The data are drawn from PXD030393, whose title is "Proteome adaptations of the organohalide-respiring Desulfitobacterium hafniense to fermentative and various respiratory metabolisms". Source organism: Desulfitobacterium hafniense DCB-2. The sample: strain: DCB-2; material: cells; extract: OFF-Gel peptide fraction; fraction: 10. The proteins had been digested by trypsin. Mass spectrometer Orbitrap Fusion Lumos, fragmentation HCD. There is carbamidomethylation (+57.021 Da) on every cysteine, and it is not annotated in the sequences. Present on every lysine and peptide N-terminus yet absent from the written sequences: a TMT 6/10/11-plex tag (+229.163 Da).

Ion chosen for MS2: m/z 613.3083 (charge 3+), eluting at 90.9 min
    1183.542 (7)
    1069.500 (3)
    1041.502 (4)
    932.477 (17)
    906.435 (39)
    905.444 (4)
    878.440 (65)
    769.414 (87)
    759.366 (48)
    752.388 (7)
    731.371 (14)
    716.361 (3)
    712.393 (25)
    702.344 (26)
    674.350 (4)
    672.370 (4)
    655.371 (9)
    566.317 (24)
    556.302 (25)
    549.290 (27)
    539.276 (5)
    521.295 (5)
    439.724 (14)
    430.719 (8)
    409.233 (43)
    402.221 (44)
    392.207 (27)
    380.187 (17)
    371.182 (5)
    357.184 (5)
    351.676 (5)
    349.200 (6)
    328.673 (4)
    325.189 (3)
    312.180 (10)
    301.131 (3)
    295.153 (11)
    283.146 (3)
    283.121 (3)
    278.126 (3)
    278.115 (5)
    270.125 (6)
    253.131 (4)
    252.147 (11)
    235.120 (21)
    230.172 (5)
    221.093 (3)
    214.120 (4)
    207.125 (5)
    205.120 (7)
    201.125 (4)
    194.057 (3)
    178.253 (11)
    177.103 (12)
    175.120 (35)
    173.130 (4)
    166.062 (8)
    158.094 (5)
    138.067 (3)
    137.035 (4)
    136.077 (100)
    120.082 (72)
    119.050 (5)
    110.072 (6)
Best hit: GDFH(+15.99)GFYGGVFPHR
Certainty: highly likely, 90%
PTMs: oxidation on H4
Formula: C84[13C]4H117N22[15N]O21
Monoisotopic mass: 1836.8899 Da
Matched intensity: 84%
Cleavages seen: 12 of 13
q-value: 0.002
From protein: Transcriptional regulator, MarR family (Dhaf_0324, B8G0X2)
Species: Desulfitobacterium hafniense
Stretches of unproven order: G1-D2
Peak labels: immonium H = 110.072 | immonium F = 120.082 | immonium Y = 136.077 | y1-17 = 158.094 | y1 = 175.120 | y3^2+ = 205.120 | PH-28 internal = 207.125 | GGV internal = 214.120 | YG internal = 221.093 | tag ion = 230.172 | PH internal = 235.120 | YGG internal = 278.115 | y2-17 = 295.153 | FH(+15.99) internal = 301.131 | y2 = 312.180 | b4^2+ = 351.676 | b5-18^2+ = 371.182 | b5^2+ = 380.187 | y3-17 = 392.207 | b2 = 402.221 | y3 = 409.233 | a3 = 521.295 | y4-17 = 539.276 | b3 = 549.290 | y4 = 556.302 | y5 = 655.371 | a4 = 674.350 | b4 = 702.344 | y6 = 712.393 | a5 = 731.371 | y7-17 = 752.388 | b5 = 759.366 | y7 = 769.414 | a6 = 878.440 | b6 = 906.435 | y8 = 932.477 | a7 = 1041.502 | b7 = 1069.500 | b9 = 1183.542